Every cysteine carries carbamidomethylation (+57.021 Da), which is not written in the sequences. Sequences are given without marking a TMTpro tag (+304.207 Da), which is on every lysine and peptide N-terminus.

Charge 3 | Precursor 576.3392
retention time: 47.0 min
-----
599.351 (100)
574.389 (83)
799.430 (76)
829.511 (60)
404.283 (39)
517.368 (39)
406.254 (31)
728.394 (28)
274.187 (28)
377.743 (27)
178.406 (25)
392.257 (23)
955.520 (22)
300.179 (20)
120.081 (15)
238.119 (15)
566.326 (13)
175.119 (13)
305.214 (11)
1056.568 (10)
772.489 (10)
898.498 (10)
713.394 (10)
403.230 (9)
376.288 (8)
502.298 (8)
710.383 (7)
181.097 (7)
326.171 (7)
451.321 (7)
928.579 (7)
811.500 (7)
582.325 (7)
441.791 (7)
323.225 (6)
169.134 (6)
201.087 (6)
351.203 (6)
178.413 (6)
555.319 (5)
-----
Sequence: VLGPTGVAEPVEVR (confidence 99%)
Modifications: only the fixed ones
Theoretical neutral mass: 1725.9950 Da
Matched intensity: 75%
Source protein: Filamin-C (FLNC, Q14315)
Organism: Homo sapiens
Neutral mass: 1725.996 Da
Stretches of unproven order: none
Assignments:
-----
599.351 (100) = y5+
574.389 (83) = b3+
799.430 (76) = y7+
829.511 (60) = b6+
404.283 (39) = b1+
517.368 (39) = b2+
406.254 (31) = ?
728.394 (28) = y6+
274.187 (28) = y2+
377.743 (27) = ?
178.406 (25) = ?
392.257 (23) = ?
955.520 (22) = y9+
300.179 (20) = y5++
120.081 (15) = ?
238.119 (15) = ?
566.326 (13) = ?
175.119 (13) = y1+
305.214 (11) = whole tag
1056.568 (10) = y10+
772.489 (10) = b5+
898.498 (10) = y8+
713.394 (10) = ?
403.230 (9) = y3+
376.288 (8) = a1+
502.298 (8) = y4+
710.383 (7) = y6-H2O+
181.097 (7) = ?
326.171 (7) = internal-EPV
451.321 (7) = ?
928.579 (7) = b7+
811.500 (7) = b6-H2O+
582.325 (7) = y5-NH3+
441.791 (7) = ?
323.225 (6) = ?
169.134 (6) = ?
201.087 (6) = internal-AE
351.203 (6) = ?
178.413 (6) = ?
555.319 (5) = ?
-----

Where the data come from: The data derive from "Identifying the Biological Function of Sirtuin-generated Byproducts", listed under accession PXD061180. Sample origin: Homo sapiens. Experimental condition: strain: HCT116; material: cell lysate; extract: soluble fraction after 48-58 °C heat gradient; multiplexed treatments: water control, O-acetyl-ADP-ribose, ADP-ribose, nicotinamide, NAD, AMP (1 mM each). Cleavage enzyme: trypsin. The instrument in this experiment was Orbitrap Fusion Lumos; ions were fragmented by HCD.